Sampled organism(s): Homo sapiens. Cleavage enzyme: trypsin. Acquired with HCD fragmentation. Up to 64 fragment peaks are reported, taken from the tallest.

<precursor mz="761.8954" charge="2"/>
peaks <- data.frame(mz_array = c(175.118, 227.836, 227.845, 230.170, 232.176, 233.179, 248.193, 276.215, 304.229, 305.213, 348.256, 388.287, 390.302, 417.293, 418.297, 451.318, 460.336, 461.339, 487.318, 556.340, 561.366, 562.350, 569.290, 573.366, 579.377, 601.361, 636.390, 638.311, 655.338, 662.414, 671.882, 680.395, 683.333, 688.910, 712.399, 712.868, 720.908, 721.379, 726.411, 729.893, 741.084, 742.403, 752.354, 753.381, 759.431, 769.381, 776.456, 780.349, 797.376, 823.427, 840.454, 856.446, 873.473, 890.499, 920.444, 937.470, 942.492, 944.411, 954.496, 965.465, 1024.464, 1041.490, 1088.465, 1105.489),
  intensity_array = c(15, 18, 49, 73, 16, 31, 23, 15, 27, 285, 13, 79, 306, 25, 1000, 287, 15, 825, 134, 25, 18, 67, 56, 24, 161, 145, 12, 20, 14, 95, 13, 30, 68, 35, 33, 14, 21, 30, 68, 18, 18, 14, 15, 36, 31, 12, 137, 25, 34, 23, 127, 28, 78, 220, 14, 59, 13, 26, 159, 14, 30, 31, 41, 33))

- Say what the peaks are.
  y1: 451.318
y2: 579.377
y3: 726.411
y4: 840.454
y5: 954.496
y6: 1105.489
b1: 418.297
b2: 569.290
b3: 683.333
b4: 797.376
b5: 944.411
y2-H2O: 561.366
y2-NH3: 562.350
y3-CH4SO: 662.414
y4-CH4SO: 776.456
y4-NH3: 823.427
y5-CH4SO: 890.499
y5-NH3: 937.470
y6-CH4SO: 1041.490
y6-NH3: 1088.465
b4-NH3: 780.349
a1: 390.302
a3: 655.338
a4: 769.381
prec-CH4SO++: 729.893
prec-NH3++: 753.381
tag ion: 305.213

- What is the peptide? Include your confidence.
  (tmtpro)-LC(triox)NNM(ox)QK(tmtpro), probability 0.90

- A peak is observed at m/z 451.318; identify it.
  m/z 451.318 is due to y1, that is, the last residue (K), charge 1+.